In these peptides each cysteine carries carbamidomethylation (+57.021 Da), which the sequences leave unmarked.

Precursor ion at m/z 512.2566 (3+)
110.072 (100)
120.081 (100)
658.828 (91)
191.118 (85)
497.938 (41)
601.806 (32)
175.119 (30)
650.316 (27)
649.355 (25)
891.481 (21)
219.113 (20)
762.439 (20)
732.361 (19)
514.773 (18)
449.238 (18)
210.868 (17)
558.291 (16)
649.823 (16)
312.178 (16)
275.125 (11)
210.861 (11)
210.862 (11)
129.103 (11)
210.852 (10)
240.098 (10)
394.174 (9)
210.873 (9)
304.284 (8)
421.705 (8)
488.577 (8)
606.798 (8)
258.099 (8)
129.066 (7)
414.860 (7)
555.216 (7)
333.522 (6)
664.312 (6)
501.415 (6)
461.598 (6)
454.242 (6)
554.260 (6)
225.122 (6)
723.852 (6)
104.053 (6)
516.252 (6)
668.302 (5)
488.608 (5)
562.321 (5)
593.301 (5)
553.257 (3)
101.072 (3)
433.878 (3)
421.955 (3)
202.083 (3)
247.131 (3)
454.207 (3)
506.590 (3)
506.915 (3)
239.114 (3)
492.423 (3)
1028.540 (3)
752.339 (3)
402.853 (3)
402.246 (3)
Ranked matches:
* AFNSSHELSIHHR, 99%
PTMs: none; Calculated mass: 1533.7437 Da; Explained intensity: 71%; Species: Homo sapiens; Measured neutral mass: 1533.748 Da
Interpreted peaks: 110.072 H immonium, 120.081 F immonium, 175.119 y1, 191.118 a2, 202.083 internal-NS, 219.113 b2, 225.122 y3^2, 247.131 internal-HH-CO, 275.125 internal-HH, 312.178 y2, 449.238 y3, 488.577 y12^3, 514.773 y8^2, 558.291 y9^2, 562.321 y4, 601.806 y10^2, 649.355 y5, 649.823 y11-H2O^2, 650.316 y11-NH3^2, 658.828 y11^2, 723.852 y12-NH3^2, 732.361 y12^2, 762.439 y6, 891.481 y7, 1028.540 y8

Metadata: Sample source (organism): Homo sapiens. Proteins were digested with trypsin. Fragmentation was done with HCD.